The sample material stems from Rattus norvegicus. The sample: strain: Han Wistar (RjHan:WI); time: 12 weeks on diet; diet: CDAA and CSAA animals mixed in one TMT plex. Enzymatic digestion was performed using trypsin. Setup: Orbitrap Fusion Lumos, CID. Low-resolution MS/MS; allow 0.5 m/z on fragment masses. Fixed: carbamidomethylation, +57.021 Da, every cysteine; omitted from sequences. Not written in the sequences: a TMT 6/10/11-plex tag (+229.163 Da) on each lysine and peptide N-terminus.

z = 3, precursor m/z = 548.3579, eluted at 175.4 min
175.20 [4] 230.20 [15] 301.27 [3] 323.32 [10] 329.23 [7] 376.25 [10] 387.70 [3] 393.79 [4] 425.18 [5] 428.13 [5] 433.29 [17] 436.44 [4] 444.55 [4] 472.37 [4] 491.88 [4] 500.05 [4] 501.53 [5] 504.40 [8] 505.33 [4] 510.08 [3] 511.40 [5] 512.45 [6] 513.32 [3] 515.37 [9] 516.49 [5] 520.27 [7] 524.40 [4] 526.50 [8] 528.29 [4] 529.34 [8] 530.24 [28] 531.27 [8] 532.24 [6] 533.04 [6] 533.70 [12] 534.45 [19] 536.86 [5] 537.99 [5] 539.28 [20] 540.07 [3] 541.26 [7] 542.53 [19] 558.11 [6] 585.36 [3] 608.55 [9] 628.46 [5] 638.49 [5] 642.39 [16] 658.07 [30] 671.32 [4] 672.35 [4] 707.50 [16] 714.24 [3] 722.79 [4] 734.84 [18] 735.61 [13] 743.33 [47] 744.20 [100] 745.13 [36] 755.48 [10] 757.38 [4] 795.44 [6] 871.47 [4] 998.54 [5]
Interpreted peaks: y1 = 175.20, y3++ = 323.32, y8++ = 608.55, y9++ = 658.07, b1 = 329.23, b3 = 529.34, b4 = 642.39, b5 = 755.48, b7 = 998.54, b9++ = 734.84, y2-NH3 = 515.37, b3-H2O = 511.40, a1 = 301.27, precursor-H2O+++ = 542.53
Best hit: VVTLLNELKR (prob. 0.99)
Elemental formula: C69[13C]8H137N17[15N]2O19 | Calculated mass: 1642.0547 Da | Mass error: -1.7 ppm | Explained intensity: 23% | Bonds covered: 7 of 9 | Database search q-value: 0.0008 | Order not shown by the fragments: N6-E7, L8-K9